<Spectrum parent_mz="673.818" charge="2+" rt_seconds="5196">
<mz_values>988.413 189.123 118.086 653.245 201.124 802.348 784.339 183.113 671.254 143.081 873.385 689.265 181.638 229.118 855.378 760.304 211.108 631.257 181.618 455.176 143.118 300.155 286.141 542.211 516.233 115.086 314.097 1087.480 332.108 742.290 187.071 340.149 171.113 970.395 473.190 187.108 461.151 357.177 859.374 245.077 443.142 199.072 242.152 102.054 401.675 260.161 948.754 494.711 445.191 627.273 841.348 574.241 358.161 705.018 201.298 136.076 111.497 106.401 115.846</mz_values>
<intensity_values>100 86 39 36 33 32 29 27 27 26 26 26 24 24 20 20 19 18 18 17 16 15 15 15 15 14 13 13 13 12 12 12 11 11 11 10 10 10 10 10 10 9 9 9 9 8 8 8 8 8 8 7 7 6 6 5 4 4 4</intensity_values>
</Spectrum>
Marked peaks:
mz,ion
118.086,y1 +V
189.123,y2 +A
260.161,y3 +A
229.118,b2 +EV
358.161,b3 +E
473.190,b4 +D
689.265,b6 +SE
802.348,b7 +L
873.385,b8 +A
988.413,b9 +D
1087.480,b10 +V
171.113,y2-H2O
242.152,y3-H2O
211.108,b2-H2O
340.149,b3-H2O
455.176,b4-H2O
542.211,b5-H2O
671.254,b6-H2O
784.339,b7-H2O
855.378,b8-H2O
970.395,b9-H2O
102.054,a1
201.124,a2
445.191,a4
115.086,internal AA-CO
143.081,internal AA
187.071,internal AD
245.077,internal ED
286.141,internal ADV
300.155,internal LAD
314.097,internal EDS-H2O
332.108,internal EDS
357.177,internal ADVA
461.151,internal EDSE
Possible peptides:
1) EVEDSELADVAAV (99%)
Intensity explained: 71%; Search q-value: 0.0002; Neutral mass: 1345.621 Da; Cleavage: one end was not made by the enzyme

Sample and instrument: This one is from Arabidopsis thaliana. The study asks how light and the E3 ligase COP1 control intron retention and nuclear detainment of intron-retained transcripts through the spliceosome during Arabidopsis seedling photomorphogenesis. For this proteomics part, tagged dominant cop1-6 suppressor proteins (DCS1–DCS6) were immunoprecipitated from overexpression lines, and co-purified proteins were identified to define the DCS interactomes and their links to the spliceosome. Recorded for this sample: genotype: DCS2 overexpression (YFP tag); treatment: immunoprecipitation bait DCS2 (YFP tag). Proteins were cut into peptides with trypsin. Spectra from Orbitrap Fusion, fragmentation method HCD.